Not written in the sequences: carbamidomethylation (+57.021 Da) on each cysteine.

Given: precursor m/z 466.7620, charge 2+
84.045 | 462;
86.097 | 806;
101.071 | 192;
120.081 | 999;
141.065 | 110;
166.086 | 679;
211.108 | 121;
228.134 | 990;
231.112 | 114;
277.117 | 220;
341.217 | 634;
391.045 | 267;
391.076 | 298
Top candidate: LNLLNAQF
Confidence: 0.60
Measured neutral mass: 931.509 Da
Labelled peaks: 166.086 [y1 +F], 228.134 [b2 +LN], 341.217 [b3 +L], 277.117 [y2-NH3], 211.108 [b2-NH3], 84.045 [immonium Q-NH3], 86.097 [immonium L/I], 101.071 [immonium Q], 120.081 [immonium F]

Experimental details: Organism(s): Bos taurus. The sample: strain: TBL20 (BL20 infected with Theileria annulata Hissar); material: extracellular vesicles from culture supernatant; treatment: Theileria annulata infection; time: 12 hours conditioning; medium: RPMI with 20% EV-depleted fetal calf serum; extract: ultracentrifugation EV pellet, tryptic digest. For digestion, trypsin was used. Run on Q Exactive.